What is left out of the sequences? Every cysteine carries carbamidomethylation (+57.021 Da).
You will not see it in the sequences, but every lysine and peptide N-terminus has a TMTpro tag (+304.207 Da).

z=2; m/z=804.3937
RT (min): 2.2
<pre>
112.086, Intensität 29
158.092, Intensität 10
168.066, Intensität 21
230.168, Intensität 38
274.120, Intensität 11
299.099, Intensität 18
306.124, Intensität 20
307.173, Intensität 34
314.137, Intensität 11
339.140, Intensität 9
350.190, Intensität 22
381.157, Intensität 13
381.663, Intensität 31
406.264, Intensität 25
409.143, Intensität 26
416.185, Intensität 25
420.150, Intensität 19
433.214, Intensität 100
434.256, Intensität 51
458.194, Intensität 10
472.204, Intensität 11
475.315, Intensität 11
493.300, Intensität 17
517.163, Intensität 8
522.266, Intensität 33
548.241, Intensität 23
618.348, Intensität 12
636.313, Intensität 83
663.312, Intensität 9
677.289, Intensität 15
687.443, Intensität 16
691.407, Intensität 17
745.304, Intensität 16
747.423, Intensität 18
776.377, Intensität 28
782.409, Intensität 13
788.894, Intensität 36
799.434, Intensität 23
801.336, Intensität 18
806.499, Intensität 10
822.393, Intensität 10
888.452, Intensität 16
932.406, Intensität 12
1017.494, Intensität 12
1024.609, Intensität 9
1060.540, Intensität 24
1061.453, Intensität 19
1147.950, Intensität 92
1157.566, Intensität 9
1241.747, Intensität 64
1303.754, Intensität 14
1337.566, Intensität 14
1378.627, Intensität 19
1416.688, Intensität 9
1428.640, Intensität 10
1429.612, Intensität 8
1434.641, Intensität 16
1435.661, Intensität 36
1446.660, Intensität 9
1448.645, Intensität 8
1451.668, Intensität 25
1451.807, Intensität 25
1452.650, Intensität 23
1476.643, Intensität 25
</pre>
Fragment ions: [(112.09, "immonium R-NH3"), (158.09, "y1-NH3+"), (339.14, "y6++"), (406.26, "a1+"), (416.19, "y4-NH3+"), (433.21, "y4+"), (434.26, "b1+"), (458.19, "y9-NH3++"), (548.24, "y5+"), (677.29, "y6+"), (747.42, "b4+"), (932.41, "y9+"), (1060.54, "b7+"), (1061.45, "y10+"), (1157.57, "b8-H2O+")]
First choice: ELEAPSEDNSGR
Match probability: 0.99
Calculated monoisotopic mass: 1606.7759 Da | Mass error: -1.9 ppm | Explained intensity: 26% | Bond coverage: 7 of 11 | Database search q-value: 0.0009 | Species: Homo sapiens | Precursor neutral mass: 1606.773 Da | Order not shown by the fragments: P5-S6, N9-R12

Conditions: Species: Homo sapiens. Sample details: run type: fraction series; material: spinal cord tissue; extract: high-pH reversed-phase peptide fraction; fraction: 25. The peptides result from digestion with trypsin. For these measurements the instrument was Orbitrap Astral and fragmentation was done by HCD.